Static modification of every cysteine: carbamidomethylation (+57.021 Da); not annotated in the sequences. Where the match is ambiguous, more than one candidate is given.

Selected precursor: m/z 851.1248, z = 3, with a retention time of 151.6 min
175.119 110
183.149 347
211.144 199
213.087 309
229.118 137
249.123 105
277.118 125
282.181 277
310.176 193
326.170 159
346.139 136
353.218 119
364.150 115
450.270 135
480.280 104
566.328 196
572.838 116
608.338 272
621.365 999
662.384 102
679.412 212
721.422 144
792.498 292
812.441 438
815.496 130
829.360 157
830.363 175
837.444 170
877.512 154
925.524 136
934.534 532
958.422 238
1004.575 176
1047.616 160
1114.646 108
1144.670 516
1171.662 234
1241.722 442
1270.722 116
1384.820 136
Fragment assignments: y2 = 310.176, y4 = 480.280, y6 = 608.338, y7 = 721.422, y9 = 877.512, y10 = 934.534, y11 = 1047.616, y12 = 1144.670, y12++ = 572.838, y13 = 1241.722, y13++ = 621.365, b8 = 958.422, internal PL-CO = 183.149, internal PL = 211.144, internal PLA = 282.181, internal PLAA = 353.218, internal PLAAP = 450.270
Proposed sequence: AGN(+0.98)GWWWVPLAAPPIGGVLGAGLYK (confidence 80%)

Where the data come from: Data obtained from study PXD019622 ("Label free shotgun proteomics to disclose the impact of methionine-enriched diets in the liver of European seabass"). Sample: Dicentrarchus labrax. European seabass juveniles were fed plant-based diets with four dietary methionine levels (0.77%, 1%, 1.36% and 1.66% w/w; 1% is the reference diet) for 85 days in triplicate tanks. Liver proteomes of three fish per tank (nine per diet) were compared by label-free shotgun proteomics to assess the hepatic response to methionine supplementation. Recorded for this sample: material: liver; time: 85 days of feeding. The enzyme used for digestion was trypsin. Source instrument: Q Exactive.